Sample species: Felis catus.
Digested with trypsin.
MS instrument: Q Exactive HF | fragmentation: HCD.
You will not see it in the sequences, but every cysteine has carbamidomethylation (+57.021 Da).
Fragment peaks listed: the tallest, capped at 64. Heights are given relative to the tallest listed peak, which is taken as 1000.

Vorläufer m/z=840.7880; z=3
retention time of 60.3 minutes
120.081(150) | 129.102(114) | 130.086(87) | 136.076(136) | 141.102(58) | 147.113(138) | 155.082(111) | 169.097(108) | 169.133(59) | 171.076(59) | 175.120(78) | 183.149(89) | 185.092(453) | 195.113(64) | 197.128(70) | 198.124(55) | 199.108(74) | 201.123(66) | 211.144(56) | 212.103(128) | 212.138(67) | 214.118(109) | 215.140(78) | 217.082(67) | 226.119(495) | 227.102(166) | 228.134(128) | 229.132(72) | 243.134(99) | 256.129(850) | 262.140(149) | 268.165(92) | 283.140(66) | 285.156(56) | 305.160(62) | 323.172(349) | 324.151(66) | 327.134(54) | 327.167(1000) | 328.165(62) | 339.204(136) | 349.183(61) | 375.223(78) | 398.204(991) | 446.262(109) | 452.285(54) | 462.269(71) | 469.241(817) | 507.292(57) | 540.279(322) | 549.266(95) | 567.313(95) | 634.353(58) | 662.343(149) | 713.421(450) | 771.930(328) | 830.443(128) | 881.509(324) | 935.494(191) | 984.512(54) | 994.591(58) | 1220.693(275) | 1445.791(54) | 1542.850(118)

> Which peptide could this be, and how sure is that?
[+42.0106]-AAAAAAAVGGPQPPQPELPAPGLALDK
How sure: confident, 99%

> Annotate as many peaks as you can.
- 147.113: y1
- 262.140: y2
- 375.223: y3
- 446.262: y4
- 713.421: y7
- 881.509: y9
- 994.591: y10
- 1220.693: y12
- 1445.791: y14
- 1542.850: y15
- 771.930: y15^2
- 185.092: b2
- 256.129: b3
- 327.167: b4
- 398.204: b5
- 469.241: b6
- 540.279: b7
- 129.102: y1-H2O
- 130.086: y1-NH3
- 228.134: a3
- 141.102: int PA-CO
- 155.082: int GP
- 169.097: int PA
- 183.149: int LP-CO
- 195.113: int PP
- 198.124: int PQ-CO
- 199.108: int PE-CO
- 211.144: int LP
- 212.103: int GGP
- 214.118: int AAA
- 215.140: int EL-CO
- 226.119: int PQ
- 227.102: int PE
- 243.134: int EL
- 268.165: int PGL
- 283.140: int GPQ
- 285.156: int AAAA
- 323.172: int PQP
- 339.204: int APGL
- 452.285: int PGLAL
- 507.292: int PAPGLA
- 549.266: int PPQPE
- 567.313: int PGLALD

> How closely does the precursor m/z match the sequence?
Since the calculated m/z is 840.7867, the error works out to +1.5 ppm.

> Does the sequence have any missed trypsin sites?
No missed cleavages.

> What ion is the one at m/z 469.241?
It is b6 at m/z 469.241: the first 6 residues (AAAAAA), charge 1+.

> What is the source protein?
E3 ubiquitin-protein ligase (UBR3, A0ABI7ZN83), residues 2 to 28.